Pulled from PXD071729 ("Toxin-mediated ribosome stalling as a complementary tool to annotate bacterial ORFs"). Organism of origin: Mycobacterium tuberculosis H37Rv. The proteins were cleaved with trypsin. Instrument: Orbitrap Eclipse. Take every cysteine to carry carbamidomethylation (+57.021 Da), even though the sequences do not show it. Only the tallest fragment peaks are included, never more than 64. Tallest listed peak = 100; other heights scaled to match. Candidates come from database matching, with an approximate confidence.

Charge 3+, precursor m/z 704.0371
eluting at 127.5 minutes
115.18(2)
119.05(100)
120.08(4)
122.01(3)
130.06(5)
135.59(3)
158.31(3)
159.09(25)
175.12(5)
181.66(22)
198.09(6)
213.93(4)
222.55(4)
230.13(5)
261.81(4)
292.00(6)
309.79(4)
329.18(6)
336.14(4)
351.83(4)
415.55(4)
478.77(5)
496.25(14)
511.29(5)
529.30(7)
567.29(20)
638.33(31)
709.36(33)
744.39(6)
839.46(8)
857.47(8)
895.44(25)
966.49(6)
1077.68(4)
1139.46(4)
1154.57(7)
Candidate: ASGLTVSQLVSTAWAAASSFR
How sure: very high
Mods: none | Precursor error: +1.9 ppm | Intensity explained: 53% | Cleavages seen: 12 of 20 | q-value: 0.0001 | Protein match: Catalase-peroxidase (katG, P9WIE5) | Location: 464-484 | Protein's organism: Mycobacterium tuberculosis | Measured neutral mass: 2109.089 Da | Order not shown by the fragments: A1-L4, T5-V6, S7-Q8, S11-T12, S18-F20
Annotation:
115.18(2) (unassigned)
119.05(100) (unassigned)
120.08(4) (imm F)
122.01(3) (unassigned)
130.06(5) (unassigned)
135.59(3) (unassigned)
158.31(3) (unassigned)
159.09(25) (imm W)
175.12(5) (y1)
181.66(22) (unassigned)
198.09(6) (b3-H2O)
213.93(4) (unassigned)
222.55(4) (unassigned)
230.13(5) (unassigned)
261.81(4) (unassigned)
292.00(6) (unassigned)
309.79(4) (unassigned)
329.18(6) (b4)
336.14(4) (unassigned)
351.83(4) (unassigned)
415.55(4) (unassigned)
478.77(5) (unassigned)
496.25(14) (y4)
511.29(5) (b6-H2O)
529.30(7) (b6)
567.29(20) (y5)
638.33(31) (y6)
709.36(33) (y7)
744.39(6) (b8)
839.46(8) (b9-H2O)
857.47(8) (b9)
895.44(25) (y8)
966.49(6) (y9)
1077.68(4) (unassigned)
1139.46(4) (unassigned)
1154.57(7) (y11)